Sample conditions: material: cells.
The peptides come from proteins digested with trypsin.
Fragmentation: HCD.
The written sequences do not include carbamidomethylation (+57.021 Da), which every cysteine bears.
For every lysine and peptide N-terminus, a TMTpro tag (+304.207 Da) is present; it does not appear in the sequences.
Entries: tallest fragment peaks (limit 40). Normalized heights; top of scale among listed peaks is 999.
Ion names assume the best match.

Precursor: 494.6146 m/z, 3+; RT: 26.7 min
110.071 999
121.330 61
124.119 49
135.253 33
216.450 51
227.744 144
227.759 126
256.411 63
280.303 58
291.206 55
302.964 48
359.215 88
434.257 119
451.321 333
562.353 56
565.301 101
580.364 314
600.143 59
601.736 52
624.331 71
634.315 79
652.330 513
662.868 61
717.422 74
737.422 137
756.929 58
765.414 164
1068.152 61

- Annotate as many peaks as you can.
  451.321 → y1 +K
580.364 → y2 +E
717.422 → y3 +H
359.215 → y3++
434.257 → b1 +E
565.301 → b2 +M
652.330 → b3 +S
765.414 → b4 +L
562.353 → y2-H2O
634.315 → b3-H2O
624.331 → a3
737.422 → a4
110.071 → Imm-H

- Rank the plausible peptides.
  EMSLHEK (0.99)

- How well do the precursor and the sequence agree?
  The theoretical value, m/z 494.6141, yields a relative error of +1.0 ppm.

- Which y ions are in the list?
  y1, y2 and y3.

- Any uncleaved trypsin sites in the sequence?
  Zero missed sites.

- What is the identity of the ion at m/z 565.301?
  mz=565.301; ion=b2; description=the first 2 residues (EM), charge 1+